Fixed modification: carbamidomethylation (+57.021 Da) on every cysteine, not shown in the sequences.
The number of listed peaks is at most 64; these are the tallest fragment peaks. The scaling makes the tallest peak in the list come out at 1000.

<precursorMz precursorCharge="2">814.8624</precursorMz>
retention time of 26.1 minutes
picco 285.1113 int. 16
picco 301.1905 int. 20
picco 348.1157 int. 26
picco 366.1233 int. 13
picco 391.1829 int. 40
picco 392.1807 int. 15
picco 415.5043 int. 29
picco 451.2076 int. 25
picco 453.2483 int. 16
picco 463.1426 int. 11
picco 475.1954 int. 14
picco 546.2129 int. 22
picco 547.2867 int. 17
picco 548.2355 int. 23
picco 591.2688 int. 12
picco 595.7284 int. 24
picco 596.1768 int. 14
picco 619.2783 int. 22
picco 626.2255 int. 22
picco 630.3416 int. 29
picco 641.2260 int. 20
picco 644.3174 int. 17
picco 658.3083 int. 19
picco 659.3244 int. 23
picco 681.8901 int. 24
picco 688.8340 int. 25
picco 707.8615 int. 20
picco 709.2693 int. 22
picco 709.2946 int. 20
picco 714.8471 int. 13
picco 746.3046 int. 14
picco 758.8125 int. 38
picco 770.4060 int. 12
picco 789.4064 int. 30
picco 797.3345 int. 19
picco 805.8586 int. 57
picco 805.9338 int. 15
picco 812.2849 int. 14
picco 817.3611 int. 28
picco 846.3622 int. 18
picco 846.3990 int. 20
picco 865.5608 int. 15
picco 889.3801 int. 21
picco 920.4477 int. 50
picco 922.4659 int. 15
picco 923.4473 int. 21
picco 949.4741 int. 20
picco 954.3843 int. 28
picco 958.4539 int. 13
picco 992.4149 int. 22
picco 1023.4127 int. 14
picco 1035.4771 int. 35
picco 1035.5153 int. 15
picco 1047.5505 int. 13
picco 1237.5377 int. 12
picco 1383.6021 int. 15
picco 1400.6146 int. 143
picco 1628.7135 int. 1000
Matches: {"LDYSDDMLEREDK": "99%"}
Modifications: none
Chemical formula: C67H105N17O28S
Monoisotopic mass: 1627.7036 Da
Matched intensity: 63%
Bond coverage: 7 of 12
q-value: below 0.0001
From protein: Oligopeptide ABC transporter, periplasmic oligopeptide-binding protein (BruAb2_0684, Q577U3)
Protein positions: 342-354
Organism: Brucella abortus
Neutral mass: 1627.710 Da
Residues the ladder does not order: L1-D2, S4-D5, L8-E9, E11-K13
Fragment matches:
picco 285.1113 int. 16 = ?
picco 301.1905 int. 20 = ?
picco 348.1157 int. 26 = ?
picco 366.1233 int. 13 = ?
picco 391.1829 int. 40 = y3
picco 392.1807 int. 15 = b3
picco 415.5043 int. 29 = ?
picco 451.2076 int. 25 = ?
picco 453.2483 int. 16 = ?
picco 463.1426 int. 11 = ?
picco 475.1954 int. 14 = ?
picco 546.2129 int. 22 = ?
picco 547.2867 int. 17 = y4
picco 548.2355 int. 23 = ?
picco 591.2688 int. 12 = ?
picco 595.7284 int. 24 = ?
picco 596.1768 int. 14 = ?
picco 619.2783 int. 22 = y10^2+
picco 626.2255 int. 22 = ?
picco 630.3416 int. 29 = ?
picco 641.2260 int. 20 = ?
picco 644.3174 int. 17 = ?
picco 658.3083 int. 19 = y5-18
picco 659.3244 int. 23 = ?
picco 681.8901 int. 24 = ?
picco 688.8340 int. 25 = ?
picco 707.8615 int. 20 = ?
picco 709.2693 int. 22 = b6
picco 709.2946 int. 20 = ?
picco 714.8471 int. 13 = ?
picco 746.3046 int. 14 = ?
picco 758.8125 int. 38 = ?
picco 770.4060 int. 12 = ?
picco 789.4064 int. 30 = y6
picco 797.3345 int. 19 = ?
picco 805.8586 int. 57 = precursor-18^2+
picco 805.9338 int. 15 = ?
picco 812.2849 int. 14 = ?
picco 817.3611 int. 28 = ?
picco 846.3622 int. 18 = ?
picco 846.3990 int. 20 = ?
picco 865.5608 int. 15 = ?
picco 889.3801 int. 21 = ?
picco 920.4477 int. 50 = y7
picco 922.4659 int. 15 = ?
picco 923.4473 int. 21 = ?
picco 949.4741 int. 20 = ?
picco 954.3843 int. 28 = ?
picco 958.4539 int. 13 = ?
picco 992.4149 int. 22 = ?
picco 1023.4127 int. 14 = ?
picco 1035.4771 int. 35 = y8
picco 1035.5153 int. 15 = ?
picco 1047.5505 int. 13 = ?
picco 1237.5377 int. 12 = y10
picco 1383.6021 int. 15 = ?
picco 1400.6146 int. 143 = y11
picco 1628.7135 int. 1000 = precursor

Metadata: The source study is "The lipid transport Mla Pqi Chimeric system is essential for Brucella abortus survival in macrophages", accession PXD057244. Origin (species): Brucella abortus. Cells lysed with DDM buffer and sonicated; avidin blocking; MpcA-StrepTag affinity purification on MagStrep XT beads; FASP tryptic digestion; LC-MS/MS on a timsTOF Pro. Recorded for this sample: material: cell lysate; extract: Strep-tag affinity pull-down of MpcA (MagStrep XT beads). Digestion of the proteins employed trypsin. Instrument of acquisition: timsTOF Pro.